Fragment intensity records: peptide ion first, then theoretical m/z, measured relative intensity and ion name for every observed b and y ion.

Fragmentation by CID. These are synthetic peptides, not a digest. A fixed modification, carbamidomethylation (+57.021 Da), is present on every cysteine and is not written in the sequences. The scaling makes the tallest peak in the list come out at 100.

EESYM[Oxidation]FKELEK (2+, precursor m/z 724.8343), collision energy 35
259.09   4 b_2;
276.16   8 y_2;
346.12   2 b_3;
389.24   18 y_3;
397.23   1 y_6²⁺;
466.20   1 b_7²⁺;
470.74   7 y_7²⁺;
509.19   3 b_4;
518.28   16 y_4;
552.28   10 y_8²⁺;
587.26   5 b_9²⁺;
595.79   100 y_9²⁺;
646.38   17 y_5;
656.22   6 b_5;
660.31   25 y_10²⁺;
793.45   29 y_6;
803.29   5 b_6;
931.39   2 b_7;
940.48   21 y_7;
1060.43   12 b_8;
1103.54   9 y_8;
1173.51   7 b_9;
1190.58   10 y_9;
1302.56   19 b_10;
1319.62   1 y_10

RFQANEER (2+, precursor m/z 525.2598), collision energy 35
175.12   25 y_1;
252.14   2 b_4²⁺;
304.16   60 y_2;
304.18   60 b_2;
309.16   1 b_5²⁺;
373.68   1 y_6²⁺;
373.68   1 b_6²⁺;
432.24   11 b_3;
433.20   4 y_3;
438.20   3 b_7²⁺;
447.21   17 y_7²⁺;
503.27   39 b_4;
547.25   1 y_4;
617.32   8 b_5;
618.28   7 y_5;
746.34   100 y_6;
746.36   100 b_6;
875.40   28 b_7;
893.41   12 y_7

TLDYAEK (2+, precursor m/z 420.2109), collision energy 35
147.11   4 y_1;
215.14   26 b_2;
276.16   2 y_2;
313.15   1 y_5²⁺;
330.17   6 b_3;
347.19   4 y_3;
369.69   2 y_6²⁺;
493.23   2 b_4;
510.26   8 y_4;
564.27   1 b_5;
625.28   100 y_5;
693.31   4 b_6;
738.37   2 y_6

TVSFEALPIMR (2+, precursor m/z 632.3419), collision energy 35
201.12   6 b_2;
288.16   3 b_3;
306.16   2 y_2;
315.19   1 y_5²⁺;
415.23   1 y_7²⁺;
419.24   1 y_3;
435.22   4 b_4;
488.77   1 y_8²⁺;
516.30   100 y_4;
532.28   16 y_9²⁺;
564.27   8 b_5;
581.82   1 y_10²⁺;
629.38   2 y_5;
635.30   1 b_6;
700.42   30 y_6;
748.39   23 b_7;
829.46   21 y_7;
845.44   1 b_8;
958.52   2 b_9;
976.53   10 y_8;
1063.56   56 y_9;
1089.56   3 b_10

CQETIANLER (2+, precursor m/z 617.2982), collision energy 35
175.12   2 y_1;
289.10   25 b_2;
304.16   16 y_2;
358.21   9 y_6²⁺;
417.25   18 y_3;
418.14   26 b_3;
473.25   4 y_8²⁺;
519.19   15 b_4;
531.29   28 y_4;
537.28   1 y_9²⁺;
602.33   100 y_5;
632.27   10 b_5;
703.31   8 b_6;
715.41   33 y_6;
816.46   51 y_7;
817.35   13 b_7;
930.43   5 b_8;
945.50   60 y_8;
1059.48   9 b_9;
1073.56   1 y_9